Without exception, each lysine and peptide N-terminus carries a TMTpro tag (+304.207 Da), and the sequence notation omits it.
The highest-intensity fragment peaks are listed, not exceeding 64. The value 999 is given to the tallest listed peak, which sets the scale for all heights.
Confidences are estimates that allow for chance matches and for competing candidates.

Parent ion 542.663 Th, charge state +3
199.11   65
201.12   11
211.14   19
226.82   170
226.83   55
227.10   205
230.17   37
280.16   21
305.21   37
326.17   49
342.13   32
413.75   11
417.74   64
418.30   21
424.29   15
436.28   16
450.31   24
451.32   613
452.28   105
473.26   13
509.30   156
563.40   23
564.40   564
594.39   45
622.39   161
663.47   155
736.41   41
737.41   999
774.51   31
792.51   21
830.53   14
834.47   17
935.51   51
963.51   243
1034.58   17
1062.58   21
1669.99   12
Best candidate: FGLDPEVLK (99%)
PTMs: only the fixed ones
Share of listed intensity explained: 87%
Protein: Putative tRNA/rRNA methyltransferase (trmH, Q6MMA4)
Fragment annotation: 199.11 internal-PE-CO, 227.10 internal-PE, 305.21 tag ion, 326.17 internal-LDP, 342.13 internal-DPE, 424.29 a1, 436.28 y5-H2O 2+, 451.32 y1, 452.28 b1, 509.30 b2, 564.40 y2, 594.39 a3, 622.39 b3, 663.47 y3, 737.41 b4, 774.51 y4-H2O, 792.51 y4, 834.47 b5, 935.51 a6, 963.51 b6, 1034.58 a7, 1062.58 b7

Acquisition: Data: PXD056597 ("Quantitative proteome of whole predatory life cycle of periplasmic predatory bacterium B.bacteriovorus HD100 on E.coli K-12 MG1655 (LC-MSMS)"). The sample was sourced from Bdellovibrio bacteriovorus HD100. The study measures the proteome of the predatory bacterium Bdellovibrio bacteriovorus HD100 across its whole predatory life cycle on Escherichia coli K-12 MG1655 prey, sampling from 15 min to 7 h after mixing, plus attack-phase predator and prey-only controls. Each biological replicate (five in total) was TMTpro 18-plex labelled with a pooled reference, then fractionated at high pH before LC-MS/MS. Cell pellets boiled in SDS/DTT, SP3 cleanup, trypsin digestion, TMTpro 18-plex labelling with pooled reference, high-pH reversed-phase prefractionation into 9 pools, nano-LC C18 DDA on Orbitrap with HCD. Conditions of this sample: strain: HD100 and K-12 MG1655; material: cell pellet; genotype: wild type; medium: Ca/HEPES buffer. Peptides were generated by digestion with trypsin. Run on Orbitrap Fusion Lumos.